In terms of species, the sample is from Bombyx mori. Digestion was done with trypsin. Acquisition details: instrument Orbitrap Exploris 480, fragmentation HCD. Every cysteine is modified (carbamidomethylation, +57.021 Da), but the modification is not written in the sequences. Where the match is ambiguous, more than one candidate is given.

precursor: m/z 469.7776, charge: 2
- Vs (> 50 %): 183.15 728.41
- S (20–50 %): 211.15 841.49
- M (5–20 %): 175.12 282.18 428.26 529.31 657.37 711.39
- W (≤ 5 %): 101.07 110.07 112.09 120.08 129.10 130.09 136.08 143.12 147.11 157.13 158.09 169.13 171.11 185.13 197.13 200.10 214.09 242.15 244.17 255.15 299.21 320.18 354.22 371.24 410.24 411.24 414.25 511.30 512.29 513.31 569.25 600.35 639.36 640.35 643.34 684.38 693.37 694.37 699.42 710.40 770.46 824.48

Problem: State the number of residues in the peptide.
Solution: Residues: 9.

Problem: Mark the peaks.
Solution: Q immonium (101.07), R-NH3 immonium (112.09), int. IA-CO (157.13), y1-NH3 (158.09), int. PV-CO (169.13), y1 (175.12), a2 (183.15), int. IA (185.13), int. PV (197.13), int. AQ (200.10), b2 (211.15), b3 (282.18), y6-H2O^2+ (320.18), y3-NH3 (354.22), y3 (371.24), b4 (410.24), y4-NH3 (411.24), y4 (428.26), y5-H2O (511.30), y5-NH3 (512.29), y5 (529.31), y6-H2O (639.36), y6-NH3 (640.35), y6 (657.37), y7-H2O (710.40), y7-NH3 (711.39), y7 (728.41), y8-NH3 (824.48), y8 (841.49)

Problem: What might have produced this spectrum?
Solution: PIAQTGPVR [99%]

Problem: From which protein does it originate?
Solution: Heat shock protein 20.8 (Hsp20.8A, Q9GN07), residues 162 to 170 (not unique: other genes encoding it, 3).

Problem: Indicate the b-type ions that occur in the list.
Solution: b2, b3 and b4.

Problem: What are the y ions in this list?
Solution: y1, y3, y4, y5, y6, y7 and y8.